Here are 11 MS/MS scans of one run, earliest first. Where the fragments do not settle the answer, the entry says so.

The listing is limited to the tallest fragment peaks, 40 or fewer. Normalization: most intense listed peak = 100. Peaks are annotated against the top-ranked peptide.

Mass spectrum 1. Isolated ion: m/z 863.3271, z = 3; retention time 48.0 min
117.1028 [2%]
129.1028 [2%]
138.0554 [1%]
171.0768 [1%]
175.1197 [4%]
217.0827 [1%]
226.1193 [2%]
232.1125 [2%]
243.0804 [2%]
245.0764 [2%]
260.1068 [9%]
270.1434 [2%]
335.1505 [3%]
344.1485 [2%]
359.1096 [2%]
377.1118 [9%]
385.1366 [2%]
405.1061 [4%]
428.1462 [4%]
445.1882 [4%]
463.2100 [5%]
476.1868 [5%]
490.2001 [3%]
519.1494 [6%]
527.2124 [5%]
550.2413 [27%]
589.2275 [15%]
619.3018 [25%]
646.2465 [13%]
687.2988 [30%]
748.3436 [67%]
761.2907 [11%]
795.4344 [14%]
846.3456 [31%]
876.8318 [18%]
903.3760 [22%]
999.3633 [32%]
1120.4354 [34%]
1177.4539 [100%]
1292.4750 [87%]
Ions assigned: 175.1197 is y1; 335.1505 is y2; 463.2100 is y3; 550.2413 is y4; 687.2988 is y5; 344.1485 is y5 2+; 903.3760 is y7; 1120.4354 is y9; 1177.4539 is y10; 589.2275 is y10 2+; 1292.4750 is y11; 999.3633 is y17 2+; 260.1068 is b2; 476.1868 is b4; 232.1125 is a2; 217.0827 is int. TD; 245.0764 is int. DE; 377.1118 is int. C(+57.02)TD; 405.1061 is int. DEC(+57.02); 490.2001 is int. C(+57.02)TDI
Peptide matches:
* VC(+57.02)TDIDEC(+57.02)ATEN(+0.98)GGC(+57.02)SEHSQC(+57.02)R at M+2 - 0.85
* something else - 0.15

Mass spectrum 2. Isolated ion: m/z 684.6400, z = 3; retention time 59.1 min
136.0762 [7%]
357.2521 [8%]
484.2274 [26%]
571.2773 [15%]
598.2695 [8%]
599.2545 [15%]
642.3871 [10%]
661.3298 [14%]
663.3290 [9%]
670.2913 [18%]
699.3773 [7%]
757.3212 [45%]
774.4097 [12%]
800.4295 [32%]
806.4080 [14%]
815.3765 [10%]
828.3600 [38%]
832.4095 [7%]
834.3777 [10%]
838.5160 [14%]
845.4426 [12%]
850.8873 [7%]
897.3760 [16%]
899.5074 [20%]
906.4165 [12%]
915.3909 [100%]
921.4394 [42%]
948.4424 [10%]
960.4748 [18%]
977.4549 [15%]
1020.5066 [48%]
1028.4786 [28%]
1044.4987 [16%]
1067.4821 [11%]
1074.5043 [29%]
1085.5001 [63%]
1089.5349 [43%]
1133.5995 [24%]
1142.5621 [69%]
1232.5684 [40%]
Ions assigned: 484.2274 is y4; 599.2545 is y5; 670.2913 is y6; 757.3212 is y7; 828.3600 is y8; 915.3909 is y9; 1028.4786 is y10; 1085.5001 is y11; 1232.5684 is y12; 897.3760 is y9-H2O; 1067.4821 is y11-H2O
Peptide matches:
* EQTTTEEFGLSASADGHDR at M+1 - 0.99

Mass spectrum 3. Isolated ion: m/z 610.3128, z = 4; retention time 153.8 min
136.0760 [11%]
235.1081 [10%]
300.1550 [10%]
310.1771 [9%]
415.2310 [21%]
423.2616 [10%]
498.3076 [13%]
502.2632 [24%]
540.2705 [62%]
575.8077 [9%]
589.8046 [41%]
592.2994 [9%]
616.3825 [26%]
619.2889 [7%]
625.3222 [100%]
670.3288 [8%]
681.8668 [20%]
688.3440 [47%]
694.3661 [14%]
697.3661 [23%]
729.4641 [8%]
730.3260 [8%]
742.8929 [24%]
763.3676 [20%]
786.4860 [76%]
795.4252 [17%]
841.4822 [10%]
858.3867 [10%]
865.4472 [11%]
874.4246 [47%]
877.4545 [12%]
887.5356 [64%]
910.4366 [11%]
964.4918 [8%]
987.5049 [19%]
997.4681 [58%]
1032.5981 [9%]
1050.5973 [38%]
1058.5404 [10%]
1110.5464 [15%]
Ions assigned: 619.2889 is y5; 498.3076 is b4; 540.2705 is b9 2+; 589.8046 is b10 2+; 625.3222 is b11 2+; 681.8668 is b12 2+; 730.3260 is y6-NH3; 858.3867 is y7-NH3
Peptide matches:
* IRIDPMTHDVALVTQQNWDGK at M+1 - 0.70
* IRIDPMTHDVALVTQ(+0.98)QNWDGK - 0.05
* IRIDPMTHDVALVTQQ(+0.98)NWDGK - 0.05
* something else - 0.20

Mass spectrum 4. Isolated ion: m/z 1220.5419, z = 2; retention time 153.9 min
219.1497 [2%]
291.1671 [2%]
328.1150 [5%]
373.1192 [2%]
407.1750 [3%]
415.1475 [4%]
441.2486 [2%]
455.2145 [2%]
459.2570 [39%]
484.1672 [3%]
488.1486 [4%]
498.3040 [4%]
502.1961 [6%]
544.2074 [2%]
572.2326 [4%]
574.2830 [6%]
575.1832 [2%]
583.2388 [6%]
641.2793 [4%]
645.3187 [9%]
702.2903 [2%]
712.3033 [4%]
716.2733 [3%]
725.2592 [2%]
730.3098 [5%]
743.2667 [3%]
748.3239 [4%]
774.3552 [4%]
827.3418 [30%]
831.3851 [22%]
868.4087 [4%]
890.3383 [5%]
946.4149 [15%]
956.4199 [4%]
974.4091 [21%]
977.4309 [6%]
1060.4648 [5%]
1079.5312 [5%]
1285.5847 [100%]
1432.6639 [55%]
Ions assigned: 291.1671 is y3; 459.2570 is y5; 574.2830 is y6; 645.3187 is y7; 774.3552 is y8; 831.3851 is y9; 946.4149 is y10; 1285.5847 is y13; 1432.6639 is y14; 407.1750 is b3; 441.2486 is y5-H2O; 716.2733 is b6-H2O; 890.3383 is b8-H2O; 219.1497 is a2; 328.1150 is int. PDD; 373.1192 is int. C(+57.02)PD; 415.1475 is int. PDDS; 455.2145 is int. PEID; 488.1486 is int. C(+57.02)PDD; 641.2793 is int. PEIDGE
Peptide matches:
* FVC(+57.02)PDDSSVFPEIDGEADPASGK at M+1 - 0.90

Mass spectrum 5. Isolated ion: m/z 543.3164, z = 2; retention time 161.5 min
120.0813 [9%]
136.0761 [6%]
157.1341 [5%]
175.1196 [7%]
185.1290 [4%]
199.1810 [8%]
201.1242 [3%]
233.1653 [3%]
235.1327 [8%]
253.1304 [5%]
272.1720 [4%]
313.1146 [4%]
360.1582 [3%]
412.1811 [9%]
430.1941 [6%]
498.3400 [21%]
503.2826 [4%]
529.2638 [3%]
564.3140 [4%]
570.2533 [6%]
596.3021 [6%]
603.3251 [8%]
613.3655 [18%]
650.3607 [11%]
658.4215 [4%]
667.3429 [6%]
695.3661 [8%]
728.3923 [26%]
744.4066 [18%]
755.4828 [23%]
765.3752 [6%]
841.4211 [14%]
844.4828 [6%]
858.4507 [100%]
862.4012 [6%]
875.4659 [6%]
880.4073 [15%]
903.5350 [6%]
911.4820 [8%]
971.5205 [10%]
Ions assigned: 175.1196 is y1; 272.1720 is y2; 498.3400 is y4; 613.3655 is y5; 744.4066 is y6; 858.4507 is y7; 841.4211 is y7-NH3; 570.2533 is b5-NH3; 199.1810 is a2; 360.1582 is int. MDL
Peptide matches:
* LINMDLLPR at M+1 - 0.99

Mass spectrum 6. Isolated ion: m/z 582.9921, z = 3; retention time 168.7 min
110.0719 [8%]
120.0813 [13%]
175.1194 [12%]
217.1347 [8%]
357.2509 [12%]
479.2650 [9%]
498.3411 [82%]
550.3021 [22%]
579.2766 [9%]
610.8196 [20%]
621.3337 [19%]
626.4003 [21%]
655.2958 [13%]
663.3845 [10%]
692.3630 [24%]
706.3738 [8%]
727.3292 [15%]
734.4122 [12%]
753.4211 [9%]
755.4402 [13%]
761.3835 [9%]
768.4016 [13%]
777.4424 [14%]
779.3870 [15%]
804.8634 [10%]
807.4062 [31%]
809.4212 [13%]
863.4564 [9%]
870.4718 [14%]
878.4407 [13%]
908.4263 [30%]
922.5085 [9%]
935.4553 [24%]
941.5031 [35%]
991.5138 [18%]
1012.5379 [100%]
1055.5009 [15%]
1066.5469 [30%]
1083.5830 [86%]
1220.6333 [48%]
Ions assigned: 175.1194 is y1; 498.3411 is y4; 626.4003 is y5; 755.4402 is y6; 870.4718 is y7; 941.5031 is y8; 1012.5379 is y9; 1083.5830 is y10; 1220.6333 is y11; 610.8196 is y11 2+; 663.3845 is b6; 734.4122 is b7; 991.5138 is b10; 1066.5469 is y10-NH3; 110.0719 is imm. H
Peptide matches:
* LADLLHAAADEQPLLR at M+1 - 0.99

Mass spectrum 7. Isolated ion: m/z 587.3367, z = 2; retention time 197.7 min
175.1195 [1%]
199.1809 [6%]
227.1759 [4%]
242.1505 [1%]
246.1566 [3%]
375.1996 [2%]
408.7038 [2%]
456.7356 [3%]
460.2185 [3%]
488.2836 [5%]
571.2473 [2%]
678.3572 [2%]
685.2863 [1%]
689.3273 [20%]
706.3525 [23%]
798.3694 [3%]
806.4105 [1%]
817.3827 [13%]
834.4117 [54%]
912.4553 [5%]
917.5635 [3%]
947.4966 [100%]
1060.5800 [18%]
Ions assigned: 175.1195 is y1; 246.1566 is y2; 375.1996 is y3; 488.2836 is y4; 706.3525 is y5; 834.4117 is y6; 947.4966 is y7; 1060.5800 is y8; 227.1759 is b2; 689.3273 is y5-NH3; 817.3827 is y6-NH3; 408.7038 is y6-H2O 2+; 199.1809 is a2; 242.1505 is int. LQ; 460.2185 is int. LQW(+31.99)
Peptide matches:
* LLLQW(+31.99)LEAR - 0.90

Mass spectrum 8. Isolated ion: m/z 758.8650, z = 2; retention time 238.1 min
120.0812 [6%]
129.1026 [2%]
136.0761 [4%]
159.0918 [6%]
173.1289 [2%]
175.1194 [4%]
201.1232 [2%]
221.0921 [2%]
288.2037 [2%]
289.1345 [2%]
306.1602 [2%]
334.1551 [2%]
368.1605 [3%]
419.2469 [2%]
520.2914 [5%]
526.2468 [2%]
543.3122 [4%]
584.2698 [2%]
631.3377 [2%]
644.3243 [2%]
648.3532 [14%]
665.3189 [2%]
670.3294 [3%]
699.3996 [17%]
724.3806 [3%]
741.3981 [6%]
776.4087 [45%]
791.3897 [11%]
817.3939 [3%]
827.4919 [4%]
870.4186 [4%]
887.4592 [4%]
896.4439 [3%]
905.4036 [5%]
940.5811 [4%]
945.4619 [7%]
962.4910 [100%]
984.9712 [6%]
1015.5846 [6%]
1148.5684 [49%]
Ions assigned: 175.1194 is y1; 288.2037 is y2; 419.2469 is y3; 520.2914 is y4; 648.3532 is y5; 776.4087 is y6; 962.4910 is y7; 1148.5684 is y8; 221.0921 is b2; 368.1605 is b3; 945.4619 is y7-NH3; 306.1602 is int. FW-CO; 334.1551 is int. FW; 120.0812 is imm. F; 136.0761 is imm. Y; 159.0918 is imm. W
Peptide matches:
* YGFWWQQTMLR at M+1 - 0.99

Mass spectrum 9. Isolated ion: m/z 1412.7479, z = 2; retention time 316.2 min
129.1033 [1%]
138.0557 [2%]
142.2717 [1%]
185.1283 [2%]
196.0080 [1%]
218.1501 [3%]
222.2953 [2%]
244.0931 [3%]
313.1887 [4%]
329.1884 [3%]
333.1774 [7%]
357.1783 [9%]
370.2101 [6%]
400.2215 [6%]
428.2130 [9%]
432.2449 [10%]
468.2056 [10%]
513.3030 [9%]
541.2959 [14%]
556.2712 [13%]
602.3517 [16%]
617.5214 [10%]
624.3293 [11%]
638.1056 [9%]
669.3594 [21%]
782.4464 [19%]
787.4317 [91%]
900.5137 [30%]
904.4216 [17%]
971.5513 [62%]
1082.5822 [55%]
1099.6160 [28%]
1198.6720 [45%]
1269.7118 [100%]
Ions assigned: 218.1501 is y2; 333.1774 is y3; 432.2449 is y4; 602.3517 is y6; 787.4317 is y8; 900.5137 is y9; 971.5513 is y10; 1099.6160 is y11; 1198.6720 is y12; 1269.7118 is y13; 185.1283 is b2; 357.1783 is b4; 428.2130 is b5; 541.2959 is b6; 669.3594 is b7; 782.4464 is b8; 129.1033 is y1-H2O; 1082.5822 is y11-NH3; 400.2215 is a5; 513.3030 is a6; 244.0931 is int. GDA; 313.1887 is int. ALQ; 370.2101 is int. AVQA
Peptide matches:
* AIGDALQLSEAGAEEVAVQAIGQGIVDAK at M+1 - 0.99

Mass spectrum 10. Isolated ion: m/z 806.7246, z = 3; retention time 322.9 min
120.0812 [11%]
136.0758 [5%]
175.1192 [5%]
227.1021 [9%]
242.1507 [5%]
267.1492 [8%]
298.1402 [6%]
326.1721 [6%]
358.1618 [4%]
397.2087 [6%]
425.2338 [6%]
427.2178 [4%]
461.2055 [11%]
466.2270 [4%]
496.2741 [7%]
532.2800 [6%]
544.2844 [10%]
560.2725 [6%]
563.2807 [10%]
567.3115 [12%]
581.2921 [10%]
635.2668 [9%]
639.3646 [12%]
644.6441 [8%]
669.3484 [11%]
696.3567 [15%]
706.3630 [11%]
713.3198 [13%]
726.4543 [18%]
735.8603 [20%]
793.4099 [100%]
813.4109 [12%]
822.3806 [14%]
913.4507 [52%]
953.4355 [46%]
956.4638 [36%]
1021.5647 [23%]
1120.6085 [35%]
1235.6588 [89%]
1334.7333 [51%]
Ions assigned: 496.2741 is y4; 567.3115 is y5; 696.3567 is y6; 793.4099 is y7; 397.2087 is y7 2+; 953.4355 is y8; 267.1492 is a2; 298.1402 is int. PEA; 326.1721 is int. PEV; 358.1618 is int. IED; 461.2055 is int. PEAY; 560.2725 is int. PEAYV; 120.0812 is imm. F; 136.0758 is imm. Y
Peptide matches:
* FFPEVATTIEDLTC(+57.02)PEAYVSK at M+1 - 0.90

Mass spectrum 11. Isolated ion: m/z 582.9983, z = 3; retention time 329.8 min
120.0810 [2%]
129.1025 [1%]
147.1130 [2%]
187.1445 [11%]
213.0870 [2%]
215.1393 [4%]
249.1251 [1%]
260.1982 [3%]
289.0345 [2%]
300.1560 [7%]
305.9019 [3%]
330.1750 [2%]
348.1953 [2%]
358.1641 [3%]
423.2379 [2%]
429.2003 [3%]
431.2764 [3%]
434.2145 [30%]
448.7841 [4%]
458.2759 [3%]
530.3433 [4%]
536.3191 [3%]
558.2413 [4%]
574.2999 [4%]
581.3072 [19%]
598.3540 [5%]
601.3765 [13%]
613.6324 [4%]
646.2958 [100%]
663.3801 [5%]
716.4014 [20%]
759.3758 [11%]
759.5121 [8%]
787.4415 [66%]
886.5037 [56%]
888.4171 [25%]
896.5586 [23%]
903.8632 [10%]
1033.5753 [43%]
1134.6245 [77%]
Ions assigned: 431.2764 is y3; 530.3433 is y4; 601.3765 is y5; 716.4014 is y6; 787.4415 is y7; 886.5037 is y8; 1033.5753 is y9; 1134.6245 is y10; 215.1393 is b2; 187.1445 is a2; 249.1251 is int. TF; 300.1560 is int. LGE; 120.0810 is imm. F
Peptide matches:
* TLGEIVTFVADAVK(+57.02)AR - 0.70
* something else - 0.30

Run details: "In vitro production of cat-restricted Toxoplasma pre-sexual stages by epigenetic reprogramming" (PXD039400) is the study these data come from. The study's record names Homo sapiens and Toxoplasma gondii RH. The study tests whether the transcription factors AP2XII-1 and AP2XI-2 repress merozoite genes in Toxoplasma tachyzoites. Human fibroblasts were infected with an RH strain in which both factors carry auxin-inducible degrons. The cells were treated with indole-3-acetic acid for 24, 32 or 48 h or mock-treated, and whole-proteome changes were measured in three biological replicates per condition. Infected human fibroblasts were lysed in cell lysis buffer. Proteins were stacked on a NuPAGE gel and digested in-gel with trypsin. NanoLC-MS/MS used a 200 cm µPAC column, a 360-min gradient and a Q Exactive HF. Conditions of this sample: strain: RH AP2XII-1 mAID / AP2XI-2 mAID; material: infected human foreskin fibroblast cells; genotype: AP2XII-1 and AP2XI-2 conditional double knockdown (auxin-inducible degron); treatment: indole-3-acetic acid (AP2 depletion); time: 48 h; medium: DMEM with 10% fetal bovine serum. Digestion enzyme: trypsin. Recorded on Q Exactive HF.